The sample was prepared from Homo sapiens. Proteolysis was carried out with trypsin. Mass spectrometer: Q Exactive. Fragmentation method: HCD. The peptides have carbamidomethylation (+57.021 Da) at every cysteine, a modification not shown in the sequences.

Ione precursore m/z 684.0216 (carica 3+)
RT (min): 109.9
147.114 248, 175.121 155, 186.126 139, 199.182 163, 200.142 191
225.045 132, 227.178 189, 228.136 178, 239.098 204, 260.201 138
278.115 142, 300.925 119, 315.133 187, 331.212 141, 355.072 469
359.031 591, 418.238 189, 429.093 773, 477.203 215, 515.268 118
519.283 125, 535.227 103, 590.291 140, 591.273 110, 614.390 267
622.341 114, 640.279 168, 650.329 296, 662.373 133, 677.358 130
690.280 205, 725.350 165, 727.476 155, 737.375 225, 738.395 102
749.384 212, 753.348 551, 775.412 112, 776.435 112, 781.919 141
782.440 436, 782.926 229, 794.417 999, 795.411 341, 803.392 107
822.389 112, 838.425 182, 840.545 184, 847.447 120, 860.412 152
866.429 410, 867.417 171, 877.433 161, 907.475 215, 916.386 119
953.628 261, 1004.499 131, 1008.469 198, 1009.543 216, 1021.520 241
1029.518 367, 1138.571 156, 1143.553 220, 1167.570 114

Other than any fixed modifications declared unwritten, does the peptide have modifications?
No, none.

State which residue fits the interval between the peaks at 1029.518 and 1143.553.
The step is 114.035; asparagine (N) has residue mass 114.043 and matches it.

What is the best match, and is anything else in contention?
LPSYEYLYNLGDQYALK
Certainty: 0.99
Alternatives: none close

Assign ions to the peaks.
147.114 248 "y1", 175.121 155 "unknown", 186.126 139 "unknown", 199.182 163 "unknown", 200.142 191 "unknown"
225.045 132 "unknown", 227.178 189 "unknown", 228.136 178 "unknown", 239.098 204 "unknown", 260.201 138 "y2"
278.115 142 "unknown", 300.925 119 "unknown", 315.133 187 "unknown", 331.212 141 "unknown", 355.072 469 "unknown"
359.031 591 "unknown", 418.238 189 "unknown", 429.093 773 "unknown", 477.203 215 "int. PSYE", 515.268 118 "unknown"
519.283 125 "unknown", 535.227 103 "unknown", 590.291 140 "b5", 591.273 110 "unknown", 614.390 267 "unknown"
622.341 114 "unknown", 640.279 168 "unknown", 650.329 296 "unknown", 662.373 133 "unknown", 677.358 130 "unknown"
690.280 205 "unknown", 725.350 165 "unknown", 727.476 155 "unknown", 737.375 225 "y6", 738.395 102 "unknown"
749.384 212 "unknown", 753.348 551 "b6", 775.412 112 "unknown", 776.435 112 "unknown", 781.919 141 "unknown"
782.440 436 "unknown", 782.926 229 "unknown", 794.417 999 "y7", 795.411 341 "y13^2", 803.392 107 "unknown"
822.389 112 "unknown", 838.425 182 "unknown", 840.545 184 "unknown", 847.447 120 "unknown", 860.412 152 "unknown"
866.429 410 "b7", 867.417 171 "unknown", 877.433 161 "unknown", 907.475 215 "y8", 916.386 119 "unknown"
953.628 261 "unknown", 1004.499 131 "y9-NH3", 1008.469 198 "unknown", 1009.543 216 "unknown", 1021.520 241 "y9"
1029.518 367 "b8", 1138.571 156 "unknown", 1143.553 220 "b9", 1167.570 114 "y10-NH3"

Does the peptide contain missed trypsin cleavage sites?
Missed sites: 0.